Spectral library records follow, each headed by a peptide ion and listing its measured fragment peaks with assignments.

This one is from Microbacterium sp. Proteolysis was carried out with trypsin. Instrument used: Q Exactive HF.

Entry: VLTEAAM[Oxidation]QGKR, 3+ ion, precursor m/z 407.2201
86.097(73) = imm. L/I
120.081(10)
129.102(9)
175.119(31) = y1
185.165(100) = a2
203.103(47) = int(TE-CO)
213.159(16) = b2
231.097(42) = int(TE)
247.816(8)
360.234(8) = y3
488.295(8) = y4
642.371(10) = y6-CH4SO
706.361(10) = y6
713.405(36) = y7-CH4SO
777.401(27) = y7
Confidence in the match: very strong

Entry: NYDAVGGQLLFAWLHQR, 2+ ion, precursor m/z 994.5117
147.727(3)
175.120(6) = y1
233.093(4)
243.107(4) = int(GGQ)
250.118(40) = a2
261.086(13) = b2-NH3
278.114(54) = b2
303.178(14) = y2
350.133(4) = int(YDA)
375.130(6) = b3-H2O
393.141(37) = b3
440.236(22) = y3
464.177(35) = b4
553.321(17) = y4
739.400(13) = y5
810.440(17) = y6
811.443(18) = y6 13C
957.507(26) = y7
1070.589(18) = y8
1071.591(27)
1183.679(16) = y9
1184.673(23) = y9 13C
1311.737(5) = y10
1312.723(7)
1368.751(13) = y11
1369.757(18) = y11 13C
1425.781(41) = y12
1426.779(100)
1524.836(4) = y13
1525.844(30)
1596.889(13)
1711.898(12)
1939.202(4)
Confidence in the match: very strong

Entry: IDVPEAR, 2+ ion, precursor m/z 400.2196
70.066(22) = imm. P
72.081(50) = imm. V
84.081(16)
86.097(100) = imm. L/I
129.103(19)
130.087(18)
147.113(21)
169.134(20) = int(VP-CO)
175.119(9) = y1
183.113(6)
197.127(6) = int(VP)
201.124(24) = a2
212.690(7)
212.710(6)
229.119(44) = b2
246.156(39) = y2
274.189(20)
343.697(7)
455.225(6) = y4-NH3
472.251(59) = y4
540.372(16)
571.322(15) = y5
686.347(8) = y6
Confidence in the match: very strong

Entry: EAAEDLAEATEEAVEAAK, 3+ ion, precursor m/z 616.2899
143.118(14)
147.113(14) = y1
155.081(14)
173.092(44) = a2
201.086(100) = b2
203.102(16)
218.151(15) = y2
229.118(18) = int(DL)
245.077(13) = int(ED)
289.185(21) = y3
300.155(12) = int(DLA)
316.114(21) = int(AED)
411.187(16)
418.231(49) = y4
474.872(12)
498.184(24) = b5-H2O
500.237(12)
517.296(24) = y5
588.333(40) = y6
611.272(15) = b6-H2O
629.280(23) = b6
717.372(74) = y7
829.356(14) = b8
846.421(25) = y8
947.469(67) = y9
1000.479(13) = y10-H2O
Confidence in the match: very strong

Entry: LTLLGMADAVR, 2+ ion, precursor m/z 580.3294
86.097(100) = imm. L/I
175.119(11) = y1
187.144(18) = a2
197.128(54) = b2-H2O
199.181(14)
215.139(15) = b2
310.213(43) = b3-H2O
531.288(17) = y5
662.330(13) = y6
719.350(93) = y7
832.434(51) = y8
945.523(12) = y9
Confidence in the match: very strong